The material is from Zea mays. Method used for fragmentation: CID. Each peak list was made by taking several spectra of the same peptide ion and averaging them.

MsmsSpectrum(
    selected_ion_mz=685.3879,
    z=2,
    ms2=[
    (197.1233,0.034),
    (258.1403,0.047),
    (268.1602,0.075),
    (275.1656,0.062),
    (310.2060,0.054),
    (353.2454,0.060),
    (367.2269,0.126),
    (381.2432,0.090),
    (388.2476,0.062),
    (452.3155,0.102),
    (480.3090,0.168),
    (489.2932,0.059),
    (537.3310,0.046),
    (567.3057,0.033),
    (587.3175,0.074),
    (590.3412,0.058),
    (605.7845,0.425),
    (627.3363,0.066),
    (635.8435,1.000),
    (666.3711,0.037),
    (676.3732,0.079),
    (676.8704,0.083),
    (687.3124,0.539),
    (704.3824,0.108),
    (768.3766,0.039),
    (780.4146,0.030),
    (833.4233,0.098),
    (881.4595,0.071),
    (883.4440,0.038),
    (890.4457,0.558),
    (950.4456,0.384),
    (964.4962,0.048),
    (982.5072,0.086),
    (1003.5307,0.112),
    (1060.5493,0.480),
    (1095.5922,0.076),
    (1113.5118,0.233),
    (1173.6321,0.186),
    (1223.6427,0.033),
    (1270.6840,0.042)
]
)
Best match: VPIGIGENTTIQK
Certainty: 0.99
Modifications: none | Formula: C60H104N16O20 | Calculated monoisotopic mass: 1368.7613 Da | Intensity explained: 71% | Bond coverage: 12 of 12 | Stretches of unproven order: none
Fragment ions:
- b2, 197.1233
- y2-NH3, 258.1403
- int. PIG, 268.1602
- y2, 275.1656
- b3, 310.2060
- b4, 367.2269
- int. PIGI, 381.2432
- y3, 388.2476
- a5, 452.3155
- b5, 480.3090
- y4, 489.2932
- b6, 537.3310
- int. PIGIGE, 567.3057
- y11^2, 587.3175
- y5, 590.3412
- y12-NH3^2, 627.3363
- y12^2, 635.8435
- b7, 666.3711
- prec-H2O^2, 676.3732
- prec-NH3^2, 676.8704
- y6, 704.3824
- b8, 780.4146
- y7, 833.4233
- b9, 881.4595
- y8, 890.4457
- b10-H2O, 964.4962
- b10, 982.5072
- y9, 1003.5307
- y10, 1060.5493
- b11, 1095.5922
- y11, 1173.6321
- b12, 1223.6427
- y12, 1270.6840